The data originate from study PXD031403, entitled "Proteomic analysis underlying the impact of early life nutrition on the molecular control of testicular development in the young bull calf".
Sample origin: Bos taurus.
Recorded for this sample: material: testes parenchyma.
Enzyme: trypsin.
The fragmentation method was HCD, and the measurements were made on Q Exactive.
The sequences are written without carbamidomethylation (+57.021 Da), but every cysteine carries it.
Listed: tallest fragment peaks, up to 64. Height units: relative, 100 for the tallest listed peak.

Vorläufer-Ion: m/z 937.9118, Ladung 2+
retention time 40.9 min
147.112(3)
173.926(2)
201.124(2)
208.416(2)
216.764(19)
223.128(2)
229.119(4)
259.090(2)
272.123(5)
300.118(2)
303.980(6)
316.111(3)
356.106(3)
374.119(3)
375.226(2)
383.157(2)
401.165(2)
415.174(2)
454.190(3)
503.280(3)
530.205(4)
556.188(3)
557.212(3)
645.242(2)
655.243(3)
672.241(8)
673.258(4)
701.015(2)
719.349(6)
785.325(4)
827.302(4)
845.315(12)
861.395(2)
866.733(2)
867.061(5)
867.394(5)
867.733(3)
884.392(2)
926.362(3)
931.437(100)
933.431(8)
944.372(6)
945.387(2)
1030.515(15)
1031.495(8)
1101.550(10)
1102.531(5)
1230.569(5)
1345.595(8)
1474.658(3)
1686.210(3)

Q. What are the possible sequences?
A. GDVEEDEAVPDSEQDIK (0.99)

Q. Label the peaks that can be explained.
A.
147.112  y(1)
201.124  internal VE-CO
229.119  internal VE
259.090  internal EE
272.123  b(3)
300.118  internal PDS
316.111  internal DEA
356.106  internal EED-H2O
374.119  internal EED
375.226  y(3)
383.157  b(4)-H2O
401.165  b(4)
503.280  y(4)
530.205  b(5)
645.242  b(6)
672.241  internal PDSEQD
719.349  y(6)
827.302  b(8)-H2O
845.315  b(8)
926.362  b(9)-H2O
931.437  y(8)
944.372  b(9)
1030.515  y(9)
1101.550  y(10)
1230.569  y(11)
1345.595  y(12)
1474.658  y(13)

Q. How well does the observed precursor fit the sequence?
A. The calculated m/z equals 937.9105; accordingly, the error equals +1.4 ppm.

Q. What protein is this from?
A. Transportin 2 (TNPO2, A0A3Q1MEC9), residues 403 to 419.

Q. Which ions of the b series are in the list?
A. b3, b4, b5, b6, b8 and b9.